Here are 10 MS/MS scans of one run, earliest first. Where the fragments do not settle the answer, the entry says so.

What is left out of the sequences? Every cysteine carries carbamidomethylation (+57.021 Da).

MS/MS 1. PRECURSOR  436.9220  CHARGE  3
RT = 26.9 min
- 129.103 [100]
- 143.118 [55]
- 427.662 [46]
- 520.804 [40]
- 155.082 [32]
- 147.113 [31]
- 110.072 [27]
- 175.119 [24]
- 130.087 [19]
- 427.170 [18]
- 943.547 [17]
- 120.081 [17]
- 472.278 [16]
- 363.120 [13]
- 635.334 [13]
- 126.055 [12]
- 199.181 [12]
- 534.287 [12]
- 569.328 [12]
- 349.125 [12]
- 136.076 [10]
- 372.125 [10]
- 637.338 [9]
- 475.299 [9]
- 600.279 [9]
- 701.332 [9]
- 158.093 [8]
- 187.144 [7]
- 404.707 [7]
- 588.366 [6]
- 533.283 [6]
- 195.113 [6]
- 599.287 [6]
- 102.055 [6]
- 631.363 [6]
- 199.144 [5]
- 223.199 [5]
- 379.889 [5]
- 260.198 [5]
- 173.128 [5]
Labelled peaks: 147.11 y1; 260.20 y2; 187.14 y3++; 631.36 y5; 943.55 y8; 472.28 y8++; 520.80 y9++; 569.33 y10++; 379.89 y10+++; 129.10 y1-H2O; 130.09 y1-NH3; 102.06 imm(E)
Top candidate: (+43.01)-KPPPSKEELLK (confident)
Calculated monoisotopic mass: 1307.7449 Da
Mass error: -0.6 ppm

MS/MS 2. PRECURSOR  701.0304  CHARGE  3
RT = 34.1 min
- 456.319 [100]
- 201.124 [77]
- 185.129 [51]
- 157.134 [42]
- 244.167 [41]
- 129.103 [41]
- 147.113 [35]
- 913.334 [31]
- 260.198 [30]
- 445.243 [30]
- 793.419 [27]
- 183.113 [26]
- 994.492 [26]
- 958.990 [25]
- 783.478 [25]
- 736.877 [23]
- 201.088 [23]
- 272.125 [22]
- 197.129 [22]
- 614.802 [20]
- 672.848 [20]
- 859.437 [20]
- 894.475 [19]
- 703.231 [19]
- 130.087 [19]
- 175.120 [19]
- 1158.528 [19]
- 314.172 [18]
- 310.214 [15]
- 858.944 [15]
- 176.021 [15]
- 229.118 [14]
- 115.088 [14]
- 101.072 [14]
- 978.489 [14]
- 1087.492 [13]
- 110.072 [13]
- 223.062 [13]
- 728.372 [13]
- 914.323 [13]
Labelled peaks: 147.11 y1; 445.24 y4; 672.85 y12++; 736.88 y13++; 793.42 y14++; 858.94 y15++; 958.99 y17++; 994.49 y18++; 185.13 b2; 314.17 b3; 129.10 y1-H2O; 130.09 y1-NH3; 728.37 y13-NH3++; 157.13 a2; 272.13 internal AEA; 101.07 imm(Q)
Top candidate: IAEAMLQTTTRPNQTPNSK (confident)
Calculated monoisotopic mass: 2100.0634 Da
Mass error: +2.9 ppm

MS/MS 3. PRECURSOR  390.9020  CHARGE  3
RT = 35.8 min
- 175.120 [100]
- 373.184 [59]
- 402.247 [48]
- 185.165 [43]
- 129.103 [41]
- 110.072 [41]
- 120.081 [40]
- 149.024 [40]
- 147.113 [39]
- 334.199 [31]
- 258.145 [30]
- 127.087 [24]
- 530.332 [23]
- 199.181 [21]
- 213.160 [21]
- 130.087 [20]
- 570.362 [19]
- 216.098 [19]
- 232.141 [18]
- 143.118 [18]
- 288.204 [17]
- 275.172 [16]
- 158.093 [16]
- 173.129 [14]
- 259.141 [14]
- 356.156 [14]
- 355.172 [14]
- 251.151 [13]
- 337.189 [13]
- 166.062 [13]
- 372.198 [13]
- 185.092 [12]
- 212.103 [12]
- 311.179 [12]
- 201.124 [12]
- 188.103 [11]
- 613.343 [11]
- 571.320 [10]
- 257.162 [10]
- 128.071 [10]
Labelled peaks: 175.12 y1; 232.14 y2; 402.25 y4; 530.33 y5; 158.09 y1-NH3; 257.16 y5-NH3++; 258.15 internal VTG
Top candidate: (+43.01)-VLVTGAGKGIGR (fairly confident)
Calculated monoisotopic mass: 1169.6881 Da
Mass error: -3.3 ppm

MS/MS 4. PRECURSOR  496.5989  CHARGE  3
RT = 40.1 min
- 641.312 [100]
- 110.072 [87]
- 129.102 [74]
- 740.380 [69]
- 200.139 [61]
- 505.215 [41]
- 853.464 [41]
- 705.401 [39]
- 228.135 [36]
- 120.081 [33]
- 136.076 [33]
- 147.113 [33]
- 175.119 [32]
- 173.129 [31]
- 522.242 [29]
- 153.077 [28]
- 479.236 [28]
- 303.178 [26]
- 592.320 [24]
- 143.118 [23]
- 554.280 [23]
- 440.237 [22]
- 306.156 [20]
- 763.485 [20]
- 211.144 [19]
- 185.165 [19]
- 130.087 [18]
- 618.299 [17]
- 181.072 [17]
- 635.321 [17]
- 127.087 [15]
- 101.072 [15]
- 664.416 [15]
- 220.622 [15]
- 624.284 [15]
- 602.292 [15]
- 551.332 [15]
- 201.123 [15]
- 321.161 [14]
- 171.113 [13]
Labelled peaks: 175.12 y1; 303.18 y3; 440.24 y4; 220.62 y4++; 554.28 y5; 641.31 y6; 321.16 y6++; 740.38 y7; 853.46 y8; 181.07 b1; 522.24 b5; 635.32 b6; 624.28 y6-NH3; 505.22 b5-NH3; 618.30 b6-NH3; 153.08 a1; 143.12 internal GL-CO; 171.11 internal GL; 200.14 internal LN-CO; 228.14 internal LN; 110.07 imm(H)
Top candidate: (+43.01)-HGLNGILVSNHGAR (confident)
Calculated monoisotopic mass: 1486.7753 Da
Mass error: -0.3 ppm

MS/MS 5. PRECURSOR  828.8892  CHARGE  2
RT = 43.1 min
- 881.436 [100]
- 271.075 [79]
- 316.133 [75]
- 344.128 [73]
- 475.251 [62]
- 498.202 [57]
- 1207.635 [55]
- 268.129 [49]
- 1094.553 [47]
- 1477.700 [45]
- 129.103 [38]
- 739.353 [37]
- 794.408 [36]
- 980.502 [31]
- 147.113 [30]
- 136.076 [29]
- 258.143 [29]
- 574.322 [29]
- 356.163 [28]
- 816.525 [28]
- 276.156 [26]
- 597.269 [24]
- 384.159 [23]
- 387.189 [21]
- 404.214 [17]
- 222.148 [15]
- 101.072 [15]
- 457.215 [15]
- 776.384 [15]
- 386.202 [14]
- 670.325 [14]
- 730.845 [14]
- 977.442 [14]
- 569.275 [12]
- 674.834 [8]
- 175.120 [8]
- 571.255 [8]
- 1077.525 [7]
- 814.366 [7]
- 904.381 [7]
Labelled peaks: 147.11 y1; 276.16 y2; 404.21 y3; 475.25 y4; 574.32 y5; 794.41 y7; 881.44 y8; 980.50 y9; 1094.55 y10; 1207.64 y11; 129.10 y1-H2O; 258.14 y2-H2O; 386.20 y3-H2O; 387.19 y3-NH3; 1077.53 y10-NH3; 101.07 imm(Q); 136.08 imm(Y)
Top candidate: (+42.01)-MEM(+15.99)INVSGYVAQEK (tentative) / (+42.01)-M(+15.99)EMINVSGYVAQEK (doubtful)

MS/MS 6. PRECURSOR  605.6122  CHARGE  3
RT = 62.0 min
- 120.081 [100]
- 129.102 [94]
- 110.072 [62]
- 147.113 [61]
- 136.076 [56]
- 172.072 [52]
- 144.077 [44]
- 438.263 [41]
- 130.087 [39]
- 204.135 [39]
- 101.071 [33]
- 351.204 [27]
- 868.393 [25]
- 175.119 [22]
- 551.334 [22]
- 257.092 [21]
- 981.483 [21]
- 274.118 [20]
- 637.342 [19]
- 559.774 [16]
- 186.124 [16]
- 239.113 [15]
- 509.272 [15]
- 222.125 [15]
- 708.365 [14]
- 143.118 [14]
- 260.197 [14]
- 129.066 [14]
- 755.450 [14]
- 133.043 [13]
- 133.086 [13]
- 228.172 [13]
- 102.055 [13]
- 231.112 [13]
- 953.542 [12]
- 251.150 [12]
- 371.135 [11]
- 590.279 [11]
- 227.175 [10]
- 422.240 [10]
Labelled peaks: 147.11 y1; 204.14 y2; 351.20 y3; 422.24 y4; 509.27 y5; 708.37 y8; 868.39 y9; 981.48 y10; 559.77 y11++; 172.07 b1; 129.10 y1-H2O; 130.09 y1-NH3; 186.12 y2-H2O; 144.08 a1; 129.07 internal AG; 239.11 internal TH; 251.15 internal HI; 101.07 imm(Q); 110.07 imm(H); 120.08 imm(F); 133.04 imm(C(cam)); 136.08 imm(Y)
Top candidate: (+43.01)-QFNYTHICAGASAFGK (confident)
Calculated monoisotopic mass: 1813.8206 Da
Mass error: -3.2 ppm

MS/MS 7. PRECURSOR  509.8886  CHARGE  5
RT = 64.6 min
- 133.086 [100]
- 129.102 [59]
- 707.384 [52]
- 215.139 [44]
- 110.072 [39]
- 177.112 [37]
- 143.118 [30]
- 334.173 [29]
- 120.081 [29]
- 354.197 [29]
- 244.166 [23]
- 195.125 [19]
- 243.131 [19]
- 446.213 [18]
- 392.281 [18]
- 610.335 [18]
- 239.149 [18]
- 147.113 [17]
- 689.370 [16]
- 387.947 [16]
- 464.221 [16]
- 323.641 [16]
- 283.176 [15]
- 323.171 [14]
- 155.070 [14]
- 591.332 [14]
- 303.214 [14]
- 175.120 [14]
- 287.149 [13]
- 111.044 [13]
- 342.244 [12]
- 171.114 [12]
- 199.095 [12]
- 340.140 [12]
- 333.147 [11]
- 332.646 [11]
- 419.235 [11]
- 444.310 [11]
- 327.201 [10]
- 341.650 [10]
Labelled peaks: 147.11 y1; 244.17 y2; 610.34 y6; 707.38 y7; 354.20 y7++; 243.13 b2; 129.10 y1-H2O; 327.20 y3-H2O; 689.37 y7-H2O; 215.14 a2; 323.17 internal PPQ; 110.07 imm(H); 120.08 imm(F)
Top candidate: IEGLDIHFIHVKPPQLPAGHTPK with an M+1 precursor (tentative)

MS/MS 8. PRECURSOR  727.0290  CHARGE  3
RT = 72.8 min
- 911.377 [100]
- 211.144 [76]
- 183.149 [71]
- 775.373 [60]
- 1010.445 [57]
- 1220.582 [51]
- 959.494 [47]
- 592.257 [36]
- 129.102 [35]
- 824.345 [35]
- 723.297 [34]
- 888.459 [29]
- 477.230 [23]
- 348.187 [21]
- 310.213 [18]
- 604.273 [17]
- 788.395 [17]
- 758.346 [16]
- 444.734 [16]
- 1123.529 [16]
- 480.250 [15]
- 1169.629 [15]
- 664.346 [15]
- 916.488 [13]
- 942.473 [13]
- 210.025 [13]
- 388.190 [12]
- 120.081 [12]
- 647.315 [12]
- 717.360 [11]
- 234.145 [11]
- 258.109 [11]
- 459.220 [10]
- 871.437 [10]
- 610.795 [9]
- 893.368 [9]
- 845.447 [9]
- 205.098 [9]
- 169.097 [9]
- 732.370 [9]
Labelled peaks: 234.15 y2; 348.19 y3; 477.23 y4; 592.26 y5; 723.30 y6; 824.35 y7; 911.38 y8; 1010.45 y9; 1123.53 y10; 1220.58 y11; 610.80 y11++; 647.32 b5; 775.37 b6; 388.19 b6++; 888.46 b7; 444.73 b7++; 959.49 b8; 480.25 b8++; 1169.63 b10; 129.10 y1-H2O; 459.22 y4-H2O; 893.37 y8-H2O; 758.35 b6-NH3; 871.44 b7-NH3; 942.47 b8-NH3; 169.10 internal AP; 183.15 internal PL-CO; 211.14 internal PL; 258.11 internal QE; 310.21 internal PLV; 120.08 imm(F)
Top candidate: (+43.01)-KFAQEQIAPLVSTMDENSK (confident)
Calculated monoisotopic mass: 2178.0627 Da
Mass error: +1.1 ppm

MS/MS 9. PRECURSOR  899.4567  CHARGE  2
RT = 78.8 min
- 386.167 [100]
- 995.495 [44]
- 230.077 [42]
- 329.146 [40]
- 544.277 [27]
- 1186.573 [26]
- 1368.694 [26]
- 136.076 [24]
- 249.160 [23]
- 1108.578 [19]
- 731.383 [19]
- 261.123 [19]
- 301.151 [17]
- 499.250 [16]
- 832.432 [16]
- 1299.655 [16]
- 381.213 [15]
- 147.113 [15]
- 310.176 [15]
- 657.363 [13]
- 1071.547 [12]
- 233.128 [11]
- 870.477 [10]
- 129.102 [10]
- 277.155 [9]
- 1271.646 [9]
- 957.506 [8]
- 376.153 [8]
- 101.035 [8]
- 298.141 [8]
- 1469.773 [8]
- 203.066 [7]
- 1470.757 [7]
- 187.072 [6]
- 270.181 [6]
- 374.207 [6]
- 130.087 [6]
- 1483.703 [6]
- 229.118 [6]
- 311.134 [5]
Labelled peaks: 147.11 y1; 310.18 y2; 381.21 y3; 544.28 y4; 657.36 y5; 870.48 y8; 957.51 y9; 1071.55 y10; 1186.57 y11; 1299.66 y12; 1469.77 y14; 101.04 b1; 230.08 b2; 329.15 b3; 386.17 b4; 499.25 b5; 129.10 y1-H2O; 130.09 y1-NH3; 311.13 b3-H2O; 301.15 a3; 229.12 internal EV; 249.16 internal IY-CO; 270.18 internal VGL; 277.16 internal IY; 136.08 imm(Y)
Top candidate: (+43.01)-GEVGLLDNSGGVIYAYK (confident)
Calculated monoisotopic mass: 1796.8945 Da
Mass error: +2.4 ppm
Likely interfering peptide: DSIDPYIYTPFGTGPR, 2+, precursor 899.94. Ions: 203.07 b2; 731.38 y7; 832.43 y8; 995.50 y9; 1108.58 y10; 1271.65 y11; 1368.69 y12

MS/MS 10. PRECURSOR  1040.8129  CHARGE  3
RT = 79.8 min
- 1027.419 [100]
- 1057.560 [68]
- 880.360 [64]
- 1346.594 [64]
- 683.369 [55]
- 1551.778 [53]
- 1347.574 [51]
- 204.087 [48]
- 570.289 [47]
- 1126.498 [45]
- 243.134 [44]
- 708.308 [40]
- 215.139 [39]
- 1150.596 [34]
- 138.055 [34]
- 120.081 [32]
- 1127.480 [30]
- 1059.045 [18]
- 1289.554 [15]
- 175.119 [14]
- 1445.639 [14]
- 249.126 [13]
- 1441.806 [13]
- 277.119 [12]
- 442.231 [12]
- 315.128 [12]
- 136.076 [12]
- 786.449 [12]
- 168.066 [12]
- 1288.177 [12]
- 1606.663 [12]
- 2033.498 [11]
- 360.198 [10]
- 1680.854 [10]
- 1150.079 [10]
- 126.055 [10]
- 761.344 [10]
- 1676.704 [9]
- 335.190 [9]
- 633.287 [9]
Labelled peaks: 175.12 y1; 360.20 y3; 708.31 y6; 880.36 y8; 1027.42 y9; 1126.50 y10; 1289.55 y11; 1346.59 y12; 1445.64 y13; 1676.70 y15; 442.23 b5; 570.29 b6; 683.37 b7; 315.13 internal DAQ; 633.29 internal PYSAVD; 120.08 imm(F); 136.08 imm(Y)
Top candidate: ALADAQIPYSAVDQACVGYVFGDSTCGQR with an M+1 precursor (fairly confident)
Calculated monoisotopic mass: 3118.4124 Da

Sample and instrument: The material is from Homo sapiens. Sample conditions: material: liver tissue; method: LC-MS/MS, Q Exactive HF. Protease for the digest: trypsin. For these spectra the fragmentation method was HCD.